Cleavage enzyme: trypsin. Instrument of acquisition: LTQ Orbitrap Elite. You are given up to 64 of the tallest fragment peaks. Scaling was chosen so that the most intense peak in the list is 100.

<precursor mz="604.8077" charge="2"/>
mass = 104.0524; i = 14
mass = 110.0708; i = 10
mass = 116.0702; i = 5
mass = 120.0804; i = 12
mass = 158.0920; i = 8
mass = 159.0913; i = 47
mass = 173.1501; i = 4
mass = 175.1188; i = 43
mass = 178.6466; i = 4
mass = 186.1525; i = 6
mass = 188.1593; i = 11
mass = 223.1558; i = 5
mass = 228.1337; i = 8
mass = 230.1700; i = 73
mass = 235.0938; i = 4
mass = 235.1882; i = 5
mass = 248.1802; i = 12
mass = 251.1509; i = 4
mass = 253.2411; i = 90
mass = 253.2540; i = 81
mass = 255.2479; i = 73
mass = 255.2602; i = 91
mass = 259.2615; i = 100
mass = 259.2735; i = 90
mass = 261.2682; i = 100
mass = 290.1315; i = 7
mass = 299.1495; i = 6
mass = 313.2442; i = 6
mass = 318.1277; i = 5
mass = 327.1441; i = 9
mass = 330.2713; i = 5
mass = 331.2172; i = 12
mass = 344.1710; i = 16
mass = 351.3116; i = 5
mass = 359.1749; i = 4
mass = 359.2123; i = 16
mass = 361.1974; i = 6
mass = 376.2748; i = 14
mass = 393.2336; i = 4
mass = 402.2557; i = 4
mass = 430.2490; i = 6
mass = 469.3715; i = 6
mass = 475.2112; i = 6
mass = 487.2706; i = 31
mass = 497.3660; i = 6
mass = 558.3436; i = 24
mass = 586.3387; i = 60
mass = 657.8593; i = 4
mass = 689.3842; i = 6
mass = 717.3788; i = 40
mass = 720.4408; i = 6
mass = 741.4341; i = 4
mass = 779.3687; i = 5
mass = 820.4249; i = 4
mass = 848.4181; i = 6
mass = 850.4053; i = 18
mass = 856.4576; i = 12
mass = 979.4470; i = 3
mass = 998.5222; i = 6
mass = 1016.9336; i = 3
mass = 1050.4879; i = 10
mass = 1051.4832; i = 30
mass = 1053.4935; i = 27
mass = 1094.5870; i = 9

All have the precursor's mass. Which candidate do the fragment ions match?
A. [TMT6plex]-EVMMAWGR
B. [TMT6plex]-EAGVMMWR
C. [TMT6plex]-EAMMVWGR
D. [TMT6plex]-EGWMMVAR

[TMT6plex]-EAGVMMWR (B). b and y ions matched: 3 for A, 10 for B, 5 for C and 3 for D.

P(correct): 99%
Peak labels:
ion	m/z
tag ion	230.17
b4	586.34
imm. W	159.09
y1	175.12
b5	717.38
b3	487.27
a4	558.34
y7	850.41
y2-NH3	344.17
b1	359.21
imm. M	104.05
a1	331.22
y1-NH3	158.09
internal AGV	228.13
y2	361.20
a5	689.38
b6	848.42
b2	430.25
y3-NH3	475.21
y6	779.37
internal AGVM	359.17
a2	402.26
a6	820.42